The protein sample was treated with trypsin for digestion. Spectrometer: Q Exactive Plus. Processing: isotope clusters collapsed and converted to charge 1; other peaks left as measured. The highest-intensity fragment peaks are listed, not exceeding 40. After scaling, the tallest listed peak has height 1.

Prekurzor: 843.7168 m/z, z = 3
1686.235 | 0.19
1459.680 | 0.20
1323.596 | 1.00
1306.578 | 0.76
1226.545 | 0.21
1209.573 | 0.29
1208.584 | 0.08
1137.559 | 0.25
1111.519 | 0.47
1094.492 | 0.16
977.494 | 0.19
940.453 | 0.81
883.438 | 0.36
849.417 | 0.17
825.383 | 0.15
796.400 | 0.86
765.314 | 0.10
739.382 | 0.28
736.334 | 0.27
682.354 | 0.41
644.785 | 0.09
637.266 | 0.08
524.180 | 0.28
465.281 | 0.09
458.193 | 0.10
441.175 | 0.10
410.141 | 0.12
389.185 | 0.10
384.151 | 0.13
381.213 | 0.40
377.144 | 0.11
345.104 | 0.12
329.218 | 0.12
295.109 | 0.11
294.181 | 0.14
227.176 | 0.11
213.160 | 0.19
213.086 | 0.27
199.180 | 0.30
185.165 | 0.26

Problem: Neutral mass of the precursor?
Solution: Subtract 1.00728 from the m/z and multiply the result by 3: 2528.129 Da.

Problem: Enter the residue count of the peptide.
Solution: 25 residues long.

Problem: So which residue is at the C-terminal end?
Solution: Residue: lysine (K).

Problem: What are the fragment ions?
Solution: 294.181 y2 +FK, 381.213 y3 +S, 682.354 y6 +PGF, 739.382 y7 +G, 796.400 y8 +G, 883.438 y9 +S, 940.453 y10 +G, 1111.519 y12 +GN, 1226.545 y13 +D, 1323.596 y14 +P, 213.160 b2 +VI, 736.334 b6, 849.417 b7 +I, 1094.492 y12-NH3, 1306.578 y14-NH3, 185.165 a2, 213.086 internal DP, 295.109 internal FM(+15.99), 377.144 internal NDF, 384.151 internal PDGN, 389.185 internal M(+15.99)IQ, 410.141 internal DFM(+15.99), 441.175 internal PDGNG, 524.180 internal NDFM(+15.99)

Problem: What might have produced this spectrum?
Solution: VINDFM(+15.99)IQGGDPDGNGSGGPGFSFK
How sure: 0.99

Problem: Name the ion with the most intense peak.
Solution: For m/z 1323.596, the assignment is y14: the last 14 residues (PDGNGSGGPGFSFK), charge 1+.

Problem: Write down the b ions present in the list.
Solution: b2, b6 and b7.

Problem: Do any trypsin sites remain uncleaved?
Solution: Zero.

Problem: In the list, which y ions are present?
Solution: y2, y3, y6, y7, y8, y9, y10, y12, y13 and y14.